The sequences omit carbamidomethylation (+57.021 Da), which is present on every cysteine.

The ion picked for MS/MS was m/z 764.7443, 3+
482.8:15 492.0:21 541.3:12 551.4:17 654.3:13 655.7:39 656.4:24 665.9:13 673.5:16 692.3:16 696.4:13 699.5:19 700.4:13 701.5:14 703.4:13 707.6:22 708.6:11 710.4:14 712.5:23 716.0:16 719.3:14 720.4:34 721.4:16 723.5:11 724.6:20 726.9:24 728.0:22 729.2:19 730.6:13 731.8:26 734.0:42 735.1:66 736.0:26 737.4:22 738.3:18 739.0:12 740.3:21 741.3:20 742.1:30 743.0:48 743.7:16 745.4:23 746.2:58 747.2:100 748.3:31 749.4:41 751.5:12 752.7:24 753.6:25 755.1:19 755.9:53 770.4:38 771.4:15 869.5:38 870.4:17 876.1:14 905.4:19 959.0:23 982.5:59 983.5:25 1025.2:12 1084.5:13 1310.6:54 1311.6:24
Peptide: RVETPASKIPEGSAVPATDAAPK - 90%
Monoisotopic mass: 2291.2121 Da; Error: -0.5 ppm; Explained intensity: 25%; Backbone bonds with an ion: 6 of 22; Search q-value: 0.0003; Protein match: Septin-9 (Septin9, Q80UG5); Residues: 165-187; Precursor neutral mass: 2291.211 Da; Order not fixed by the main ion series: R1-A6, S7-I9, P10-E11, G12-V15, A17-A21, P22-K23
Peak labels: y7+ (673.5), y8+ (770.4), y12+ (1084.5), y14+ (1310.6), y14++ (655.7), b6+ (654.3), b9+ (982.5), b9++ (492.0), b21++ (1025.2), b14-H2O++ or y15-H2O++ (703.4), y15++ or b14++ (712.5), y9+ or b8+ (869.5), y8+ iso1 (771.4), b9+ iso1 (983.5), y14+ iso1 (1311.6)

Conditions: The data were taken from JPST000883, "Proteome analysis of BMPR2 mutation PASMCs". The sample originates from Mus musculus. Sample conditions: material: pulmonary artery smooth muscle cells; treatment: hypoxia. The enzyme used for digestion was trypsin. Run on Orbitrap Fusion ETD. Low-resolution MS/MS; allow 0.5 m/z on fragment masses.